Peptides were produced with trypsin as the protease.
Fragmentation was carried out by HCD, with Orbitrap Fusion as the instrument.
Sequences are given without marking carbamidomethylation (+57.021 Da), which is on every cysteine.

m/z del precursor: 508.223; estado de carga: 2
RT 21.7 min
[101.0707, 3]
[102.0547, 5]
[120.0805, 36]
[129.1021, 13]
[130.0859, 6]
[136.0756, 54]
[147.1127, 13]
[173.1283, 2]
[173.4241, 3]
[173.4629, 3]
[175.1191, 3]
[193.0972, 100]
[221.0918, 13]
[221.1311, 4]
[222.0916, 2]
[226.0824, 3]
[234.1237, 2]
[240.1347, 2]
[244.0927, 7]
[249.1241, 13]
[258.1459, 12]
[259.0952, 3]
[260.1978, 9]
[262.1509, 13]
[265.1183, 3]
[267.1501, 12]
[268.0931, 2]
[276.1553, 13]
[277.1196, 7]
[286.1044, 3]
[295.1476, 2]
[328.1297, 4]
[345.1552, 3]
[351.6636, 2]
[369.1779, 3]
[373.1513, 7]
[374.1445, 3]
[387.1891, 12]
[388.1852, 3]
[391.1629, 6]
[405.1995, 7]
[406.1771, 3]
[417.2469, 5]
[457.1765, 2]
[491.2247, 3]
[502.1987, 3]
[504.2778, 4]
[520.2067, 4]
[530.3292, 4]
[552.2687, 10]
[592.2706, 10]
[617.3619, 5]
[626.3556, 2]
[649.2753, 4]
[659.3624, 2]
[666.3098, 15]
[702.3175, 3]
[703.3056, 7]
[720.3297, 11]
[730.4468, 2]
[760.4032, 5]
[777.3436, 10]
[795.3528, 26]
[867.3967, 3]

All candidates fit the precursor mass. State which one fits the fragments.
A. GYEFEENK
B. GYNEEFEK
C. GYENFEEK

The answer is GYENFEEK, option C. The b and y ion matches total 4 for A, 5 for B and 7 for C.

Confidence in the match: 99%
Ions assigned: 102.0547 is E immonium | 120.0805 is F immonium | 129.1021 is y1-H2O+ | 130.0859 is y1-NH3+ | 136.0756 is Y immonium | 147.1127 is y1+ | 193.0972 is a2+ | 221.0918 is b2+ | 226.0824 is int EN-H2O | 244.0927 is int EN | 249.1241 is int FE-CO | 258.1459 is y2-H2O+ | 276.1553 is y2+ | 277.1196 is int FE | 373.1513 is int ENF-H2O | 387.1891 is y3-H2O+ | 391.1629 is int ENF | 405.1995 is y3+ | 520.2067 is int ENFE | 552.2687 is y4+ | 666.3098 is y5+ | 777.3436 is y6-H2O+ | 795.3528 is y6+